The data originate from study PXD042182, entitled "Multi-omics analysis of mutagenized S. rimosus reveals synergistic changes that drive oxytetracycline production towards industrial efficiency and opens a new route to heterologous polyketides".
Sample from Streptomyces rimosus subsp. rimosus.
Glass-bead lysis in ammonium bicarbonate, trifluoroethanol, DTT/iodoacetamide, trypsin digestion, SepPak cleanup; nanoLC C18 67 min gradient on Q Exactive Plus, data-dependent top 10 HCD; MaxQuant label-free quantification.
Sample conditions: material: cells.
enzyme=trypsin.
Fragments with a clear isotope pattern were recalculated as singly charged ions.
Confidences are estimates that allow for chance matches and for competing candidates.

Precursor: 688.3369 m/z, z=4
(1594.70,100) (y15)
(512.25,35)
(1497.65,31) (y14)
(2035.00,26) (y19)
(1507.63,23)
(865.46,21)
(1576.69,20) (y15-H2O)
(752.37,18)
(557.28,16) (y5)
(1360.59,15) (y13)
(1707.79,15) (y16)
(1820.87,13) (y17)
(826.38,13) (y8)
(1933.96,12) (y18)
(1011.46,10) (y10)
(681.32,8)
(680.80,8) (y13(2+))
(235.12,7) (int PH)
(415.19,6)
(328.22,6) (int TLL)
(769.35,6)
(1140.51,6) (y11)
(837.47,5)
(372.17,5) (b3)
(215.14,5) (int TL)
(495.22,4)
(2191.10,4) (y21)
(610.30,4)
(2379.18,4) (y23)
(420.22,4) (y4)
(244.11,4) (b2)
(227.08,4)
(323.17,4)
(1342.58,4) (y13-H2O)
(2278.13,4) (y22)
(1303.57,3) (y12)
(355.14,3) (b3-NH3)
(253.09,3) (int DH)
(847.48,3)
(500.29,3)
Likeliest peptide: WGQTSGVTLLLPHGYEGQGPDHSSAR 0.99
Chemical formula: C120H180N36O39 | Precursor error: -0.9 ppm | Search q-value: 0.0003 | Protein match: Multifunctional 2-oxoglutarate metabolism enzyme (kgd, A0ABY3YYC2) | Taxon: Streptomyces rimosus | Stretches of unproven order: W1-G2, G6-V7, G17-Q18, G19-D21, S23-R26